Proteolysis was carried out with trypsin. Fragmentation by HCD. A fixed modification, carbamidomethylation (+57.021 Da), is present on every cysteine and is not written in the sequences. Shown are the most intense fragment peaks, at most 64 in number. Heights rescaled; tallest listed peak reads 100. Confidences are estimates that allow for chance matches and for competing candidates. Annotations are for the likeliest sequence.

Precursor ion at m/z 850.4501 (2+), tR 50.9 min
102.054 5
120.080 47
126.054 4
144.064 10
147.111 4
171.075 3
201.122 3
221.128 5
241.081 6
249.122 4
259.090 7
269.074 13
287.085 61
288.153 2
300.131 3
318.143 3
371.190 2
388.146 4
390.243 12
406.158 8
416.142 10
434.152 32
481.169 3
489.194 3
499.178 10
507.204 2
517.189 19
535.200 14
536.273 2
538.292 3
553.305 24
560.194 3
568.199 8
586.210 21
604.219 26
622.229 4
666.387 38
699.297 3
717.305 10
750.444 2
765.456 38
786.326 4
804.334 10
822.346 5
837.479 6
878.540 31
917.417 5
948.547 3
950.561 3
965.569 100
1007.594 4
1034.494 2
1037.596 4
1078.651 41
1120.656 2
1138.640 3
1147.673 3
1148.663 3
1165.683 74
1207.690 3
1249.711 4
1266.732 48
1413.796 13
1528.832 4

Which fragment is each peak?
  147.111 y1 +K
  390.243 y3 +SR
  553.305 y4 +Y
  666.387 y5 +L
  765.456 y6 +V
  878.540 y7 +L
  965.569 y8 +S
  1078.651 y9 +L
  1165.683 y10 +S
  1266.732 y11 +T
  1413.796 y12 +F
  1528.832 y13 +D
  287.085 b2 +(ac)-ED
  434.152 b3 +F
  535.200 b4 +T
  622.229 b5 +S
  822.346 b7 +LS
  1034.494 b9 +LV
  536.273 y4-NH3
  948.547 y8-NH3
  1147.673 y10-H2O
  1148.663 y10-NH3
  1249.711 y11-NH3
  269.074 b2-H2O
  416.142 b3-H2O
  517.189 b4-H2O
  604.219 b5-H2O
  717.305 b6-H2O
  804.334 b7-H2O
  917.417 b8-H2O
  144.064 a1
  259.090 a2
  406.158 a3
  507.204 a4
  201.122 int SL
  221.128 int FT-CO
  249.122 int FT
  288.153 int SLS
  102.054 immonium E
  120.080 immonium F

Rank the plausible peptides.
(ac)-EDFTSLSLVLYSRK, high

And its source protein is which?
Vitamin D-binding protein (GC, P02774), residues 38 to 51.

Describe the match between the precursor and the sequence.
Calculated m/z: 850.4487; error: +1.6 ppm.

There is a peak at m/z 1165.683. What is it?
m/z 1165.683 is identified as y10, representing the last 10 residues (SLSLVLYSRK), charge 1+.